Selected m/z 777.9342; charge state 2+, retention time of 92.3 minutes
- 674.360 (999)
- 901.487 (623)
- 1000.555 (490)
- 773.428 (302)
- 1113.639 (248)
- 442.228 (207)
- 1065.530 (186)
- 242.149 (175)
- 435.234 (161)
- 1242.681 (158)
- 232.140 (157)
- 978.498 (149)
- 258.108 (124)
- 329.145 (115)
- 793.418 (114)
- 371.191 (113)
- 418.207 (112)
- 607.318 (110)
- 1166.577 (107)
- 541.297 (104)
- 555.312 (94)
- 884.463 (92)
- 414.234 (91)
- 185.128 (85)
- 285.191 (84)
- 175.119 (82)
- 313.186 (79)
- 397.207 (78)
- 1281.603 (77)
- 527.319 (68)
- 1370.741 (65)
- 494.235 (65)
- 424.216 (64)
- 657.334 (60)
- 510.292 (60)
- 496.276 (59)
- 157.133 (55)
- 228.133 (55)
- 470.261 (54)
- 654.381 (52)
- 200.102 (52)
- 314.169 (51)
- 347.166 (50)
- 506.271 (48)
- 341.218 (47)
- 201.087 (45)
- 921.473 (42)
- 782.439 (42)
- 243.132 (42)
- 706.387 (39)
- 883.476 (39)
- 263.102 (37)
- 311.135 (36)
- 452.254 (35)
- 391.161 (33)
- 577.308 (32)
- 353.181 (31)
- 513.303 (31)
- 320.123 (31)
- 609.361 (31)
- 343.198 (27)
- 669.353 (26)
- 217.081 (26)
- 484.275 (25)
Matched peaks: 175.119 y1, 435.234 y3, 506.271 y4, 577.308 y5, 674.360 y6, 773.428 y7, 901.487 y8, 1000.555 y9, 1113.639 y10, 1242.681 y11, 1370.741 y13, 185.128 b2, 242.149 b3, 313.186 b4, 442.228 b5, 555.312 b6, 654.381 b7, 782.439 b8, 418.207 y3-NH3, 657.334 y6-NH3, 884.463 y8-NH3, 424.216 b5-H2O, 157.133 a2, 285.191 a4, 414.234 a5, 527.319 a6, 200.102 AGA internal, 201.087 AE internal, 228.133 VQ internal, 243.132 EL internal, 258.108 GAE internal, 314.169 AEL internal, 329.145 AGAE internal, 341.218 LVQ internal, 371.191 GAEL internal, 470.261 ELVQ internal
ID: LAGAELVQVPAAPYR
Probability correct: 99%
From protein: Pyridoxal-phosphate dependent enzyme (SPO1921, Q5LS49)
Position in protein: 108-122
Protein's organism: Ruegeria pomeroyi
Order not fixed by the main ion series: L1-A2, P13-Y14
Looks chimeric with: AGFDTSGQSVLFDGR [z=2] - 232.140 y2, 347.166 y3, 391.161 b4, 494.235 y4, 607.318 y5, 706.387 y6, 793.418 y7, 921.473 y8, 978.498 y9, 1065.530 y10, 1166.577 y11, 1281.603 y12

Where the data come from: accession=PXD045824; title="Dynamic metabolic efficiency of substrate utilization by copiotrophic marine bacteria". Species in the dataset: Alteromonas macleodii and Ruegeria pomeroyi DSS-3. Recorded for this sample: strain: DSS-3; material: cells; medium: acetate. Peptides were produced with trypsin as the protease. Tandem mass spectra were obtained on Orbitrap Fusion.